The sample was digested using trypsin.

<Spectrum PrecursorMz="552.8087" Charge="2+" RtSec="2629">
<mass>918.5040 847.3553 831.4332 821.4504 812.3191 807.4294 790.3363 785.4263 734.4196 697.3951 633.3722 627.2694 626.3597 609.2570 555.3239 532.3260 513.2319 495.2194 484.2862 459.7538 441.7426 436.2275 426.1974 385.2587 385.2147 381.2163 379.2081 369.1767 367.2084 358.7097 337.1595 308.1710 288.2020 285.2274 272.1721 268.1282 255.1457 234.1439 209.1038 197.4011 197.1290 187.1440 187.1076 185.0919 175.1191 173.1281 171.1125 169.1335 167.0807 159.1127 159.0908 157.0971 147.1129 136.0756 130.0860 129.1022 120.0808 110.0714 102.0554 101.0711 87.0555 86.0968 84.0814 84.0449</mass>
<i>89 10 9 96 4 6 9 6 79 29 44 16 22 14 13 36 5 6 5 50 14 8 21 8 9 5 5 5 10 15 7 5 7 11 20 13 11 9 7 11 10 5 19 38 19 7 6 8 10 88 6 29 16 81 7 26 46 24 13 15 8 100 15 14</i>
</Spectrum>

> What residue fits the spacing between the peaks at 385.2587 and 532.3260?
The observed gap, 147.0673, agrees with the residue mass of phenylalanine (F), 147.0684.

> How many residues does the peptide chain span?
It has 10 residues.

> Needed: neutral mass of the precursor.
1103.603 Da, the result of (m/z minus 1.00728) times 2.

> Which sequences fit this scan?
SVPSTTFLPR (99%)

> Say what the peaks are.
86.0968 = imm. L/I; 120.0808 = imm. F; 157.0971 = internal PS-CO; 159.1127 = a2; 167.0807 = internal PS-H2O; 169.1335 = internal VP-CO; 175.1191 = y1; 185.0919 = internal PS; 187.1076 = b2; 197.1290 = internal VP; 255.1457 = y2-NH3; 272.1721 = y2; 358.7097 = y6-H2O^2; 385.2587 = y3; 459.7538 = y8^2; 532.3260 = y4; 633.3722 = y5; 734.4196 = y6; 821.4504 = y7; 918.5040 = y8

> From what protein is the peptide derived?
FAD/NAD(P)-binding domain-containing protein (SMACR_07439, A0A8S8ZKB4), residues 292 to 301.

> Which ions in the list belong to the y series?
y1, y2, y3, y4, y5, y6, y7 and y8.

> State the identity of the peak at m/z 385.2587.
The ion y3 gives the peak at m/z 385.2587; it corresponds to the last 3 residues (LPR), charge 1+.